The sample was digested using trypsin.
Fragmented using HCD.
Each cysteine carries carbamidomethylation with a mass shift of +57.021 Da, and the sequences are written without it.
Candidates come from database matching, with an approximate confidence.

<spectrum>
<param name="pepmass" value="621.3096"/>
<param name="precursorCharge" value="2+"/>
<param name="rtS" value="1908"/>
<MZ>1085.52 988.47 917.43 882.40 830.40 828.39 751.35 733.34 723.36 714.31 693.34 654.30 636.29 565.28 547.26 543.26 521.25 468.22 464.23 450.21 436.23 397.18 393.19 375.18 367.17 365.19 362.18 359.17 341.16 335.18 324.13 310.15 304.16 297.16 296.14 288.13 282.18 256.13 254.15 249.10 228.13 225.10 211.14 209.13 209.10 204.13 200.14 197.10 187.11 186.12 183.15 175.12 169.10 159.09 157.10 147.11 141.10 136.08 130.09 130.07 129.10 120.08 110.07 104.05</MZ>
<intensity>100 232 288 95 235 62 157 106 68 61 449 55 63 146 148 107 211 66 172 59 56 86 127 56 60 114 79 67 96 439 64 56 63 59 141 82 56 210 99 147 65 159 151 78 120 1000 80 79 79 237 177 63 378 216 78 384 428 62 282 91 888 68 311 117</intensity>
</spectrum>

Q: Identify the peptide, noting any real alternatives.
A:
1. [Carbamyl]-LPASHATWMGK, 99%

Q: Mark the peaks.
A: 147.11 -> y1 | 204.13 -> y2 | 335.18 -> y3 | 521.25 -> y4 | 693.34 -> y6 | 830.40 -> y7 | 917.43 -> y8 | 988.47 -> y9 | 1085.52 -> y10 | 543.26 -> y10 2+ | 157.10 -> b1 | 254.15 -> b2 | 130.09 -> y1-NH3 | 186.12 -> y2-H2O | 187.11 -> y2-NH3 | 450.21 -> y8-H2O 2+ | 129.10 -> a1 | 141.10 -> int PA-CO | 169.10 -> int PA | 197.10 -> int SH-CO | 209.10 -> int HA | 225.10 -> int SH | 256.13 -> int PAS | 288.13 -> int TW | 296.14 -> int ASH | 310.15 -> int HAT | 341.16 -> int ATW-H2O | 359.17 -> int ATW | 367.17 -> int ASHA | 393.19 -> int PASH | 397.18 -> int SHAT | 464.23 -> int PASHA | 565.28 -> int PASHAT | 104.05 -> imm M | 110.07 -> imm H | 159.09 -> imm W

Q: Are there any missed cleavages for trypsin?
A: Zero missed sites.

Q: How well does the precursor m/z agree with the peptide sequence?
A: Calculation gives m/z 621.3084, hence an error of +1.9 ppm.